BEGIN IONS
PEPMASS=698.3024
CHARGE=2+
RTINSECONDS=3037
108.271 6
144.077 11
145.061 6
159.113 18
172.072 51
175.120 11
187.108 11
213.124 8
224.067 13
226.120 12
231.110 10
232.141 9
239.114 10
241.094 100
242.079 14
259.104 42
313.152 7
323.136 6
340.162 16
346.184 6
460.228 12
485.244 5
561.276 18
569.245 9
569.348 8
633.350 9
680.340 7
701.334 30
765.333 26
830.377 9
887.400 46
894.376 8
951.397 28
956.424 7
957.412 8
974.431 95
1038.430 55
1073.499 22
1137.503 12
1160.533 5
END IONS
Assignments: y1 +R = 175.120 | y2 +G = 232.141 | y3 +N = 346.184 | y4 +N = 460.228 | y5 +T = 561.276 | y7 +GM(+15.99) = 765.333 | y8 +E = 894.376 | y9 +G = 951.397 | y10 +S = 1038.430 | y11 +V = 1137.503 | b2 +NG = 172.072 | b3 +S = 259.104 | y7-64 = 701.334 | y8-64 = 830.377 | y9-64 = 887.400 | y10-64 = 974.431 | y11-64 = 1073.499 | y12-64 = 1160.533 | b3-18 = 241.094 | b3-17 = 242.079 | b4-18 = 340.162 | a2 = 144.077 | a3 = 231.110 | GS internal = 145.061 | SV-28 internal = 159.113 | SV internal = 187.108
Candidates:
* NGSVSGEGM(+15.99)TNNGR, 99%
Chemical formula: C51H86N20O24S
Precursor error: +4.1 ppm
Backbone bonds with an ion: 11 of 13
Order taken from the database: N1-G2, G8-M9

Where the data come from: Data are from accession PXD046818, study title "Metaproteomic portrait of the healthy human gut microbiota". The digest was prepared with trypsin. Spectra were acquired by HCD fragmentation; the instrument was orbitrap.